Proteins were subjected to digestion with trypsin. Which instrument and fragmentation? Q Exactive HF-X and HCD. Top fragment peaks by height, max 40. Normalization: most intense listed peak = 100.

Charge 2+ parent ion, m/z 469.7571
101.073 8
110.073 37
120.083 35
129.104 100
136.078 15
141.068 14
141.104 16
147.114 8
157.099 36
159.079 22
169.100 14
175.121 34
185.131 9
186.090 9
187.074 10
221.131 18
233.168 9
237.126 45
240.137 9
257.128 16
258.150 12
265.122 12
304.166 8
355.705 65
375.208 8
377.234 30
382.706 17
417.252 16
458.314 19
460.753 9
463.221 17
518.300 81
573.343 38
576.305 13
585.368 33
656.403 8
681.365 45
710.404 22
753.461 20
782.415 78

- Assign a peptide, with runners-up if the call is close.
  GVTYTIER (confident)

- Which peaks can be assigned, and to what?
  129.104 a2+ | 518.300 y4+ | 782.415 y6+ | 681.365 y5+ | 237.126 int(TY-CO) | 157.099 b2+ | 175.121 y1+ | 382.706 y6-H2O++ | 417.252 y3+ | 136.078 Y immonium | 265.122 int(TY) | 258.150 b3+ | 240.137 b3-H2O+ | 460.753 parent-H2O++ | 304.166 y2+

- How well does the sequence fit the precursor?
  That is an error of +13.6 ppm, since the calculated m/z is 469.7507.

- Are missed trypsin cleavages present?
  Zero.

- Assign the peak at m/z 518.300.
  The peak at m/z 518.300 belongs to y4+, i.e. the last 4 residues (TIER), charge 1+.

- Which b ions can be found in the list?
  b2 and b3.